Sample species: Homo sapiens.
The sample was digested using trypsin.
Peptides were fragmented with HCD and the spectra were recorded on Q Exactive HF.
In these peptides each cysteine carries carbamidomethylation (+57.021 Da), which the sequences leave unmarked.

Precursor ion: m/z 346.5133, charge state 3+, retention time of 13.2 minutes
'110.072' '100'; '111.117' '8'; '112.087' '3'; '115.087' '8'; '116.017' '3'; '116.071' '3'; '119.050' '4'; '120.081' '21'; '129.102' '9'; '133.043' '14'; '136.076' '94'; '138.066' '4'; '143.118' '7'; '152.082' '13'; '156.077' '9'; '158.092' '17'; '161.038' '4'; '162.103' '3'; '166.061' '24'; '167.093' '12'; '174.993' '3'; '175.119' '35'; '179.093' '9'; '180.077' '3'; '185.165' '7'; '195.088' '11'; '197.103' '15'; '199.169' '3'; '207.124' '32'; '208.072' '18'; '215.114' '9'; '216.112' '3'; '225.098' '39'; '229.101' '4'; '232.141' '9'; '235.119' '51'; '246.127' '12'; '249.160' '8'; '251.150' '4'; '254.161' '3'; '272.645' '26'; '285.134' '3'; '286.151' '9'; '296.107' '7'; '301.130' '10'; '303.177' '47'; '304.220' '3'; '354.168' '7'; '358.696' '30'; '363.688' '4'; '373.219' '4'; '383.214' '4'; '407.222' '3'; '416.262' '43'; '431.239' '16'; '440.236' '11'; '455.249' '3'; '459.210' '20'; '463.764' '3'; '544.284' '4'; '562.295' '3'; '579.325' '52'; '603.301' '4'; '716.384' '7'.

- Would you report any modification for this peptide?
  The answer is no.

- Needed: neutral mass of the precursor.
  From (m/z − 1.00728) × 3 we get 1036.518 Da.

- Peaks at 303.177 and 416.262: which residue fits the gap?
  It works out to 113.085, which fits leucine or isoleucine (L/I) (residue mass 113.084).

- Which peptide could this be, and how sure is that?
  SHPHYLAGR (very strong, 99%)

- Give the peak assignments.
  imm H (110.072); imm R-NH3 (112.087); imm Y (136.076); y1-NH3 (158.092); y1 (175.119); a2 (197.103); internal HP-CO (207.124); y2-NH3 (215.114); b2 (225.098); y2 (232.141); internal HP (235.119); y3-NH3 (286.151); internal HY (301.130); y3 (303.177); y6++ (358.696); y7++ (407.222); y4 (416.262); b4 (459.210); y5-NH3 (562.295); y5 (579.325); y6 (716.384)

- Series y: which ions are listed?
  y1, y2, y3, y4, y5, y6 and y7.

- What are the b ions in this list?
  b2 and b4.

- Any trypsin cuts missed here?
  Zero missed sites.

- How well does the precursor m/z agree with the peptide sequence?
  We calculate m/z 346.5140, so the error is -2.1 ppm.